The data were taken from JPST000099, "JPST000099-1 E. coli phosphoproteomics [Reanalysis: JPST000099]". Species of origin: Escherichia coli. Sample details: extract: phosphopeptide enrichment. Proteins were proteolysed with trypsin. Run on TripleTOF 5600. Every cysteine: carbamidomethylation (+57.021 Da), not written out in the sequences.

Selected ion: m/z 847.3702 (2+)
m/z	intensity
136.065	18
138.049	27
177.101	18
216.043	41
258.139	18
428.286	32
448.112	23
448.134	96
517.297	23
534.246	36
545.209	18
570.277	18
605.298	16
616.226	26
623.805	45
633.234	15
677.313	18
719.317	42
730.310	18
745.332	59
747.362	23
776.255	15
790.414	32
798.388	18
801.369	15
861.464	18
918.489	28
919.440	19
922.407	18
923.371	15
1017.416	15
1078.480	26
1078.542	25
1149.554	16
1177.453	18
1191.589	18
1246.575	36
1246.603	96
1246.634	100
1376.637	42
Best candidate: GFY(ph)PACGALCAGIEK - almost certain, 99%
Elemental formula: C71H109N18O24PS2; Intensity explained: 48%; Bond coverage: 9 of 14; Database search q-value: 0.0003; Measured neutral mass: 1692.726 Da
Peak annotations: y5 = 517.297 | y7 = 790.414 | y8 = 861.464 | y9 = 918.489 | y11 = 1149.554 | y12 = 1246.603 | y12^2 = 623.805 | y13^2 = 745.332 | b3 = 448.134 | b5 = 616.226 | b6 = 776.255 | b9 = 1017.416 | b10 = 1177.453 | a2 = 177.101 | precursor-H3PO4^2 = 798.388 | internal-PACGAL = 570.277 | Imm-Y(ph) = 216.043